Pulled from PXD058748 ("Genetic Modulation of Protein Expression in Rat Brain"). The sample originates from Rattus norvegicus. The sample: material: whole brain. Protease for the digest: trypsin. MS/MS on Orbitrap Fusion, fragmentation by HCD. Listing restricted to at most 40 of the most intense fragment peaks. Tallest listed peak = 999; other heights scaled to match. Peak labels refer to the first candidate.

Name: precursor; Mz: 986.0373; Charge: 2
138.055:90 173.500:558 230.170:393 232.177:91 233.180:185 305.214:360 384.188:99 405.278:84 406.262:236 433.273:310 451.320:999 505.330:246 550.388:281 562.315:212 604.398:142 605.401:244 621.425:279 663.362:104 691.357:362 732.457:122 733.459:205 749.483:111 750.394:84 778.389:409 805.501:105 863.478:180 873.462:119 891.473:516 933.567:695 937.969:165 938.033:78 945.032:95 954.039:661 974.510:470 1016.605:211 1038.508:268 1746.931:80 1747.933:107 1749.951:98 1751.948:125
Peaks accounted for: 451.320 (y1 +K[TMTpro]) | 550.388 (y2 +V) | 621.425 (y3 +A) | 749.483 (y4 +Q) | 933.567 (y6 +PS) | 433.273 (b1 +[TMTpro]-Q) | 562.315 (b2 +E) | 691.357 (b3 +E) | 778.389 (b4 +S) | 891.473 (b5 +L) | 1038.508 (b6 +M[Oxidation]) | 604.398 (y3-NH3) | 732.457 (y4-NH3) | 1016.605 (y7-CH4SO) | 873.462 (b5-H2O) | 974.510 (b6-CH4SO) | 405.278 (a1) | 663.362 (a3) | 750.394 (a4) | 863.478 (a5) | 954.039 (prec-CH4SO^2+) | 384.188 (int PSQA) | 305.214 (tag ion)
Candidate sequences:
  [TMTpro]-QEESLM[Oxidation]PSQAVK[TMTpro] (99%)
Intensity explained: 70% | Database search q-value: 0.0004 | Protein match: EH domain-containing protein 1 (Ehd1, Q641Z6) | Position in protein: 399-410 | Neutral mass: 1970.060 Da | Order not shown by the fragments: P7-S8